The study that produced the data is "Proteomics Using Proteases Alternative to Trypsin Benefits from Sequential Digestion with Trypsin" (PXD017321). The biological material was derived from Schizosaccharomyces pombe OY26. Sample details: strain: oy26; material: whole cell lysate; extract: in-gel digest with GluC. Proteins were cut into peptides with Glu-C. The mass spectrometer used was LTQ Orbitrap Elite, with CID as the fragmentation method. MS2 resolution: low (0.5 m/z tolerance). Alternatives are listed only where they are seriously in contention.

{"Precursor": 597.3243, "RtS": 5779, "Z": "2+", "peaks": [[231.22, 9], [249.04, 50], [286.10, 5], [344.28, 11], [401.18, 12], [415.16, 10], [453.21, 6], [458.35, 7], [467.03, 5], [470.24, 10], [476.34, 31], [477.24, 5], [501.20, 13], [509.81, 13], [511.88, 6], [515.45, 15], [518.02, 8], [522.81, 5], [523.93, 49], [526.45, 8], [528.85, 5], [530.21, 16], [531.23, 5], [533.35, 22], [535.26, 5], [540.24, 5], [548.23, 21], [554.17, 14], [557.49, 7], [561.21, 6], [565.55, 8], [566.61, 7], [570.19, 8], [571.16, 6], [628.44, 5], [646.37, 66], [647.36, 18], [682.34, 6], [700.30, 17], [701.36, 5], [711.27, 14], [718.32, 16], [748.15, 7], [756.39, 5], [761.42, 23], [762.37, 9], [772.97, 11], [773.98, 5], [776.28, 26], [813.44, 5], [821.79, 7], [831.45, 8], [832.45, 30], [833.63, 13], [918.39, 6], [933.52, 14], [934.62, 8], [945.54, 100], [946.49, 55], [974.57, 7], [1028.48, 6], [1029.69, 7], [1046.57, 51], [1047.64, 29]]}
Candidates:
1. KSFIGLDALTE | high, 99%
Mods: none
Formula: C54H88N12O18
Theoretical neutral mass: 1192.6340 Da
Mass error: +0.1 ppm
Bonds covered: 8 of 10
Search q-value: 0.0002
Neutral mass: 1192.634 Da
Order not shown by the fragments: K1-F3
Assigned peaks: y2 = 249.04, y4-H2O = 415.16, b4-H2O = 458.35, b4 = 476.34, b4 isotope = 477.24, b10++ = 523.93, y5-H2O = 530.21, y5-H2O isotope = 531.23, b5 = 533.35, y5 = 548.23, b6-H2O = 628.44, b6 = 646.37, b6 isotope = 647.36, y7-H2O = 700.30, y7-H2O isotope = 701.36, y7 = 718.32, b7 = 761.42, b7 isotope = 762.37, y8-H2O = 813.44, y8 = 831.45, b8 = 832.45, b8 isotope = 833.63, b9 = 945.54, b9 isotope = 946.49, b10-H2O = 1028.48, b10-NH3 = 1029.69, b10 = 1046.57, b10 isotope = 1047.64